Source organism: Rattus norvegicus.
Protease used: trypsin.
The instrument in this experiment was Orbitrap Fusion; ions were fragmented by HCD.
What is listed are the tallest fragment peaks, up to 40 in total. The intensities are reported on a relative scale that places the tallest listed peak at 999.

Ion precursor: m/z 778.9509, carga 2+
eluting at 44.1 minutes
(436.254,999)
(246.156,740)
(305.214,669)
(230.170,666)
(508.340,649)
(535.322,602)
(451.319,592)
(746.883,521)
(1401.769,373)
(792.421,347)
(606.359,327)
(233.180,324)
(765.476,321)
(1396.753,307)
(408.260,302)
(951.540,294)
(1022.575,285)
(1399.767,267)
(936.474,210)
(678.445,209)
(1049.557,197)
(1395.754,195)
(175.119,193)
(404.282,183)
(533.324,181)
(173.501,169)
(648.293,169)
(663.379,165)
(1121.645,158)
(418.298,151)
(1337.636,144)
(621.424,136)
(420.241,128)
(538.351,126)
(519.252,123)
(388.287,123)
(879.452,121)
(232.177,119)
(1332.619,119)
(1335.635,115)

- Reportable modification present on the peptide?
  Yes, the following: a TMTpro tag on the N-terminus and a TMTpro tag on K10.

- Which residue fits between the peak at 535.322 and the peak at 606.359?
  Observed 71.037, residue mass 71.037, matched to alanine (A).

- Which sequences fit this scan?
  [TMTpro]-MVAGESGLGK[TMTpro]
Probability correct: 99%
Could also be: none found

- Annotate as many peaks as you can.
  * 305.214 = intact tag
* 408.260 = a1
* 436.254 = b1
* 451.319 = y1
* 508.340 = y2
* 535.322 = b2
* 606.359 = b3
* 621.424 = y3
* 663.379 = b4
* 678.445 = y4
* 765.476 = y5
* 792.421 = b5
* 879.452 = b6
* 936.474 = b7
* 951.540 = y7
* 1022.575 = y8
* 1049.557 = b8
* 1121.645 = y9

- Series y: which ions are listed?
  y1, y2, y3, y4, y5, y7, y8 and y9.

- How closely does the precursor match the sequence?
  Referenced to the computed m/z of 778.9517, the error is -1.1 ppm.

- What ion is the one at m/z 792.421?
  The annotation at m/z 792.421 is b5, which stands for the first 5 residues (MVAGE), charge 1+.

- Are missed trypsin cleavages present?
  No missed sites.